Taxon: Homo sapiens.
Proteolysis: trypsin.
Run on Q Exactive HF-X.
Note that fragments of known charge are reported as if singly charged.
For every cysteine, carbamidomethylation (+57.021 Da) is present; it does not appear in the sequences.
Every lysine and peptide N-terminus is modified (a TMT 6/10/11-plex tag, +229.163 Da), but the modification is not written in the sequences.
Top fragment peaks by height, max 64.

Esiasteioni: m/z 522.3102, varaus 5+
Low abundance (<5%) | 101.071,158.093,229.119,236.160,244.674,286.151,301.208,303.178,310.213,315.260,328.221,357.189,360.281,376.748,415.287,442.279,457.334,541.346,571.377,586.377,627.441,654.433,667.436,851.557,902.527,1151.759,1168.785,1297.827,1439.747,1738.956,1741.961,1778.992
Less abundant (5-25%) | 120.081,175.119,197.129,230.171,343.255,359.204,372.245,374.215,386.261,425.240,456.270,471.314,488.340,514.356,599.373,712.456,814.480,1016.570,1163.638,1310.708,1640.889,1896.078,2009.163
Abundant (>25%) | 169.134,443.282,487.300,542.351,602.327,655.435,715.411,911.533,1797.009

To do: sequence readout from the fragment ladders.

Charge 5+ and m/z 522.3102 put the neutral mass of the precursor at 2606.515 Da.

y series from the C-terminal end, starting value H2O + H+ (19.018):
y1 175.119: +156.101 = R
y3 359.204: +184.085 = possibly P + S (order not shown)
y(n) 902.527: +543.323 = possibly K(+229.16) + W (order not shown)
y(n) 1016.570: +114.043 = N
y(n) 1163.638: +147.068 = F
y(n) 1310.708: +147.070 = F
y(n) 1439.747: +129.039 = E
y(n) 1797.009: +357.262 = K(+229.16)
y(n) 1896.078: +99.069 = V
y(n) 2009.163: +113.085 = L/I
The gap from the last y ion to the whole peptide (MH+) is 598.36, which corresponds to a gap of unknown composition

b series, reading in from the N-terminus, initial value a proton (1.007):
b1 343.255: +342.248 = L/I with the terminal +229.16
b2 471.314: +128.059 = Q
b3 599.373: +128.059 = Q
b4 712.456: +113.083 = L/I
b6 1168.785: +456.329 = possibly K(+229.16) + V (order not shown)
b7 1297.827: +129.042 = E

Combined: LQQLVKEFFN(543.323 Da)(184.085 Da)R. These steps give only the mass of each gap. Leu and Ile weigh the same, so both are written L.

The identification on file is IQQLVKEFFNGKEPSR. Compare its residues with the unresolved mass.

The gap of 543.323 is GK(tmt)E, calculated 543.322.
The gap of 184.085 is PS, calculated 184.085.
Whole peptide: calculated 2606.515 Da, measured 2606.515.

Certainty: confident, 99%
Matched peaks: {"175.12": "y1", "359.20": "y3", "902.53": "y6", "1016.57": "y7", "1163.64": "y8", "1310.71": "y9", "1439.75": "y10", "1797.01": "y11", "1896.08": "y12", "2009.16": "y13", "343.26": "b1", "471.31": "b2", "599.37": "b3", "712.46": "b4", "1168.79": "b6", "1297.83": "b7", "158.09": "y1-NH3", "1778.99": "y11-H2O", "1151.76": "b6-NH3", "315.26": "a1", "571.38": "a3", "586.38": "internal VKE", "101.07": "imm Q", "120.08": "imm F", "230.17": "cleaved tag"}